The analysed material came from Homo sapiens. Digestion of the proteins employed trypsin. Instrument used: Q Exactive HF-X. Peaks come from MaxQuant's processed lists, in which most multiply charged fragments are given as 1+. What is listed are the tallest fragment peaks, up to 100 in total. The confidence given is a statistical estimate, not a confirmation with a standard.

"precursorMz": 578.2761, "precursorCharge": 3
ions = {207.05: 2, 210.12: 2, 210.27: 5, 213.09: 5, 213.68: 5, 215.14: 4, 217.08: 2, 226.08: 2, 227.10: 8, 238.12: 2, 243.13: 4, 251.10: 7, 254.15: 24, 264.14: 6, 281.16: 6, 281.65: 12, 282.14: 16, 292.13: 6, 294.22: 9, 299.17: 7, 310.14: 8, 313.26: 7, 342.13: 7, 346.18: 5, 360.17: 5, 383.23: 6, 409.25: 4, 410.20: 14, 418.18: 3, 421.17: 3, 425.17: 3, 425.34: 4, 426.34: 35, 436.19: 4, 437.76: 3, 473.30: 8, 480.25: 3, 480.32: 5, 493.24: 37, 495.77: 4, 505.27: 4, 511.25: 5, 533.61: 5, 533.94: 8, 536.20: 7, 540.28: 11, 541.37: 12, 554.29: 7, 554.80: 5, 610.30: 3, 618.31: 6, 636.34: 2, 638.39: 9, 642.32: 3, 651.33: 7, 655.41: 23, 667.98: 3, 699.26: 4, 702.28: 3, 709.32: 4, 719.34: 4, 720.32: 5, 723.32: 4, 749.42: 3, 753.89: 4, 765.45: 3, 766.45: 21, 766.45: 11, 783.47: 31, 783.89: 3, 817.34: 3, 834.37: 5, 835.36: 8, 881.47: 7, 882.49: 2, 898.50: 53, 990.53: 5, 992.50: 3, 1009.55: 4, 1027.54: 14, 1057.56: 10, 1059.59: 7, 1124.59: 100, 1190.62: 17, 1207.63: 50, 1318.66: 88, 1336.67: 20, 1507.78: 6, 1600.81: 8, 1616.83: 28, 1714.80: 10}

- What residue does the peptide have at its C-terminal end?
  K, that is, lysine.

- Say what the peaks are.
  313.26 (y2 +R[Label:13C(6)]K[Label:2H(4)]) | 426.34 (y3 +L) | 213.68 (y3^2) | 541.37 (y4 +D) | 655.41 (y5 +N) | 783.47 (y6 +Q) | 898.50 (y7 +D) | 1027.54 (y8 +E) | 1124.59 (y9 +P) | 299.17 (b3 +QGI) | 638.39 (y5-NH3) | 766.45 (y6-NH3) | 383.23 (y6-H2O^2) | 881.47 (y7-NH3) | 505.27 (y8-H2O^2) | 554.29 (y9-NH3^2) | 1207.63 (y10-H3PO4) | 1336.67 (y11-H3PO4) | 709.32 (y11-NH3^2) | 281.16 (b3-H2O) | 282.14 (b3-NH3) | 410.20 (b4-H2O) | 511.25 (b5-H3PO4) | 215.14 (int. IE-CO) | 227.10 (int. PE) | 243.13 (int. IE) | 342.13 (int. PED) | 699.26 (int. PEDQND)

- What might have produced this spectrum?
  QGIET[Phospho]PEDQNDLR[Label:13C(6)]K[Label:2H(4)]
Assignment confidence: 0.99

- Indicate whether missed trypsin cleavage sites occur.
  No.